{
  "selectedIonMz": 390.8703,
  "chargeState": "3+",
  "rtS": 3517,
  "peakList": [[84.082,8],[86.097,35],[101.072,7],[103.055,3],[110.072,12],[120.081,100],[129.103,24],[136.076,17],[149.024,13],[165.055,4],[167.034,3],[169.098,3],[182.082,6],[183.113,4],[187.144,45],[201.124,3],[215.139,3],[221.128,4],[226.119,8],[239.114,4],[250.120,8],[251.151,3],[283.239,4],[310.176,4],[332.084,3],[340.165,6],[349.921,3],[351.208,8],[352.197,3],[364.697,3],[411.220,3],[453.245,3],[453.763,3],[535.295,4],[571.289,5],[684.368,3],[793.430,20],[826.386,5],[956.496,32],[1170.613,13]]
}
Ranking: {"FTTHIFNKY": 0.99}
Mods: none | Chemical formula: C57H79N13O14 | Matched intensity: 49% | Cleavages seen: 5 of 8 | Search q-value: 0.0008 | From protein: Zinc finger protein 610 (ZNF610, Q8N9Z0) | Residues: 171-179 | Taxon: Homo sapiens | Neutral mass: 1169.589 Da
Ions assigned:
m/z 120.08: immonium F
m/z 86.10: immonium L/I
m/z 136.08: immonium Y
m/z 110.07: immonium H
m/z 84.08: immonium K-NH3
m/z 182.08: y1
m/z 340.17: int. TTH
m/z 571.29: y4
m/z 310.18: y2
m/z 239.11: int. TH
m/z 221.13: a2
m/z 352.20: int. THI
m/z 453.25: int. TTHI
m/z 684.37: y5
m/z 411.22: y6++
m/z 251.15: int. HI

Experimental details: The sample derives from Homo sapiens. Sample details: extract: MHC class I immunoprecipitated peptides. The peptides were not produced by a protease digestion step. Data were collected on orbitrap.